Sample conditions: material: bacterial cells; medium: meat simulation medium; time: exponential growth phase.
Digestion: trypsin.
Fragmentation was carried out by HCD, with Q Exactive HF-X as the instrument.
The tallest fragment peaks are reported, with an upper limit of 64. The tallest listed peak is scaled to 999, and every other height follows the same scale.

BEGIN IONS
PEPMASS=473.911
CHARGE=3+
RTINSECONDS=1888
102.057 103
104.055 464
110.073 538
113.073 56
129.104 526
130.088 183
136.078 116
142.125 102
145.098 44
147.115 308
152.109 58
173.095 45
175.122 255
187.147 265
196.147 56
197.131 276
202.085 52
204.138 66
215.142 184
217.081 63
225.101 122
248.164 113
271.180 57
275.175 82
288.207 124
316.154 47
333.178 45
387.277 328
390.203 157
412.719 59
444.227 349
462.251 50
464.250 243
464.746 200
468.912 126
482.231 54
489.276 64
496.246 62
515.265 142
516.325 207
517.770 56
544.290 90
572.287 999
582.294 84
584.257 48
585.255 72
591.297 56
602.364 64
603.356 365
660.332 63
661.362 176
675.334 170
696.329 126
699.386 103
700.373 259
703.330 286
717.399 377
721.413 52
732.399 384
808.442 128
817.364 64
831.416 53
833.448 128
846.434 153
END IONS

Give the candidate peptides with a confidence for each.
RTADAGMNSEVIR
Posterior probability: 99%

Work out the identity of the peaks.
{"102.057": "Imm-E", "104.055": "Imm-M", "175.122": "y1", "271.180": "y2-NH3", "288.207": "y2", "316.154": "int. SEV", "387.277": "y3", "444.227": "b4", "515.265": "b5", "516.325": "y4", "544.290": "a6", "572.287": "b6", "603.356": "y5", "675.334": "a7", "699.386": "y6-H2O", "700.373": "y6-NH3", "703.330": "b7", "717.399": "y6", "831.416": "y7-NH3"}

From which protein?
Bifunctional protein FolD (folD, A0A1D2L758, Brochothrix thermosphacta), residues 56 to 68.

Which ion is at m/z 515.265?
m/z: 515.265 | Ion: b5 | Description: the first 5 residues (RTADA), charge 1+

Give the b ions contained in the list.
b4, b5, b6 and b7.

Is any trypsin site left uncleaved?
No cut occurred after R1, so the count is 1.